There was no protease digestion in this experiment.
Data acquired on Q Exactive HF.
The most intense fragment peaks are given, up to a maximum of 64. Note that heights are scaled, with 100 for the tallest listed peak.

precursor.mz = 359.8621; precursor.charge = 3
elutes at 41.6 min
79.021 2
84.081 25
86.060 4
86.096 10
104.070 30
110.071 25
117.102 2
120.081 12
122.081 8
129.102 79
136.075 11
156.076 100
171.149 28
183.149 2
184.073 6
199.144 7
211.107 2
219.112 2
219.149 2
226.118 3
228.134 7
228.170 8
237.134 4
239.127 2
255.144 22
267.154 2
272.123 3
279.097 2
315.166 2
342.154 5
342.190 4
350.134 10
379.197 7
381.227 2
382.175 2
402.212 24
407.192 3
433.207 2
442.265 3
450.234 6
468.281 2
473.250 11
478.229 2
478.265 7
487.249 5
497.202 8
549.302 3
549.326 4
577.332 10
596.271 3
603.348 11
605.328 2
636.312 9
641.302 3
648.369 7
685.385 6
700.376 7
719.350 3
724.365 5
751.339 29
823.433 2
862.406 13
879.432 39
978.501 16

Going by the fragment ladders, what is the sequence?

The precursor is at m/z 359.8621, its charge is 3+, and its neutral mass is 1076.564 Da.

y series, C-terminal residue first, counted from water plus a proton (19.018):
y1 156.076: +137.058 = H
y2 255.144: +99.068 = V
y3 402.212: +147.068 = F
y4 473.250: +71.038 = A
y5 636.312: +163.062 = Y
y6 751.339: +115.027 = D
y7 879.432: +128.093 = K
y8 978.501: +99.069 = V
Step from the last y ion to MH+: 99.07 = V

b series from the N-terminal end, starting value H+ (1.007):
b2 199.144: +198.137 = maybe V + V
b4 442.265: +243.121 = a gap that fits D + K, or R + S (order open)
b5 605.328: +163.063 = Y
b7 823.433: +218.105 = a gap that fits A + F (order open)
From the end of the b ladder to the whole peptide (MH+, less water): 236.13 = a gap that fits H + V (order open)

Peptide match VVKDYAFVH; calc. mass 1076.565 Da.

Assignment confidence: 99%
Ions assigned: {"84.081": "imm. K-NH3", "110.071": "imm. H", "120.081": "imm. F", "136.075": "imm. Y", "156.076": "y1+", "171.149": "a2+", "199.144": "b2+", "219.112": "int(AF)", "228.170": "int(VK)", "237.134": "y2-H2O+", "255.144": "y2+", "279.097": "int(DY)", "350.134": "int(DYA)", "382.175": "int(YAF)", "402.212": "y3+", "407.192": "int(KDY)", "442.265": "b4+", "473.250": "y4+", "478.229": "int(KDYA)", "497.202": "int(DYAF)", "577.332": "a5+", "605.328": "b5+", "636.312": "y5+", "751.339": "y6+", "823.433": "b7+", "862.406": "y7-NH3+", "879.432": "y7+", "978.501": "y8+"}